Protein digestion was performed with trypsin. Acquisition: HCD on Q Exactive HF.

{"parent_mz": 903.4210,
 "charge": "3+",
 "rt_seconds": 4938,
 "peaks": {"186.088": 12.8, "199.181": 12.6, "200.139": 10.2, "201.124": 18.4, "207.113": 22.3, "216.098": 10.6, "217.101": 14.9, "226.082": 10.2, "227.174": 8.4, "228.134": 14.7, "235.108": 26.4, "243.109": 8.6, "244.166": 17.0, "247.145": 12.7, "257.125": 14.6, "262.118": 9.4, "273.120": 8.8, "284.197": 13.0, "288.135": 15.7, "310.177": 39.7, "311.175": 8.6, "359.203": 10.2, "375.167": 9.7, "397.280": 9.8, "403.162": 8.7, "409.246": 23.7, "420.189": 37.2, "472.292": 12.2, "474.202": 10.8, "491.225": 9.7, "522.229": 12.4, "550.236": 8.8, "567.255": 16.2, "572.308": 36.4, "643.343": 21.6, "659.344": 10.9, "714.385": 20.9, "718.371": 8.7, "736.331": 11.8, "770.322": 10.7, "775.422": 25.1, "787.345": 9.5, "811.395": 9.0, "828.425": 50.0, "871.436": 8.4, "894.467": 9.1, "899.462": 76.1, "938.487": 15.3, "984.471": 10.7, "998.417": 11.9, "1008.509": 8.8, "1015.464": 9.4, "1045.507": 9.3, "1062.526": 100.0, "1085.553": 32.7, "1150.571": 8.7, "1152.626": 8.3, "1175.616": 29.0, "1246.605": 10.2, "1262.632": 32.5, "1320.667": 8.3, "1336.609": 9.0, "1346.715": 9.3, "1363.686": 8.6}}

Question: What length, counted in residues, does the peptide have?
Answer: 24 residues long.

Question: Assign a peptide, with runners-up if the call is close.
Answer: FSANFGYDLSENTSLYANAAYVYK
Conf.: near certain, 99%

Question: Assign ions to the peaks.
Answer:
  310.18 y2 +YK
  409.25 y3 +V
  572.31 y4 +Y
  643.34 y5 +A
  714.39 y6 +A
  828.43 y7 +N
  899.46 y8 +A
  1062.53 y9 +Y
  1175.62 y10 +L
  1262.63 y11 +S
  1363.69 y12 +T
  235.11 b2 +FS
  420.19 b4 +AN
  567.26 b5 +F
  787.35 b7 +GY
  1015.46 b9 +DL
  811.40 y7-17
  1045.51 y9-17
  217.10 b2-18
  288.14 b3-18
  403.16 b4-17
  550.24 b5-17
  770.32 b7-17
  998.42 b9-17
  207.11 a2
  186.09 int. AN
  201.12 int. LS
  216.10 int. NT
  257.13 int. ANA
  262.12 int. NF
  273.12 int. SAN

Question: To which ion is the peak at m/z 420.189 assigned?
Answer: m/z 420.189 is identified as b4, representing the first 4 residues (FSAN), charge 1+.

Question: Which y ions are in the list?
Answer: y2, y3, y4, y5, y6, y7, y8, y9, y10, y11 and y12.